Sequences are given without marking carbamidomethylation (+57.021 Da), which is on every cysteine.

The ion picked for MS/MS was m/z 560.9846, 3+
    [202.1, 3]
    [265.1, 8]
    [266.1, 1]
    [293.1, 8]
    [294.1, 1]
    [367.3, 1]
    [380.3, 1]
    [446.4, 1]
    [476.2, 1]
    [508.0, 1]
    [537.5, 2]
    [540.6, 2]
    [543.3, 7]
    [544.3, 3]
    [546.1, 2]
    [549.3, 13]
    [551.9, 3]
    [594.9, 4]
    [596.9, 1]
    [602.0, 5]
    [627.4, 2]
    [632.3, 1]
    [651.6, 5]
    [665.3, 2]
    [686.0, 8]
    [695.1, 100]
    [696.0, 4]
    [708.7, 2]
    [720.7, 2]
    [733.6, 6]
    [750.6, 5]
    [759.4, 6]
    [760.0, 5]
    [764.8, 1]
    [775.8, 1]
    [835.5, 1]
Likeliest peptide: YESVENLLTLIK[Label:13C(6)15N(2)]DK[Label:13C(6)15N(2)] (near certain)
Calculated mass: 1679.9317 Da; Explained intensity: 69%; Bond coverage: 6 of 13; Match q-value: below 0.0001
Assigned peaks: a2 = 265.1 | b2 = 293.1 | y10^2 = 602.0 | y11^2 = 651.6 | y12-18^2 = 686.0 | y12^2 = 695.1 | y6 = 733.6 | y13-18^2 = 750.6 | y13^2 = 759.4 | b7 = 835.5

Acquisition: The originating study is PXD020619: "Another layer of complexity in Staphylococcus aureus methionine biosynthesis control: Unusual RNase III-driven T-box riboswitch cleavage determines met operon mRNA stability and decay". The analysed material came from Staphylococcus aureus subsp. aureus str. Newman. Sample details: strain: Newman; material: cells; medium: chemically defined medium without methionine; treatment: methionine addition after methionine deprivation; dose: 10 mM methionine. Proteins were digested with trypsin. MS2 resolution: low (0.5 m/z tolerance).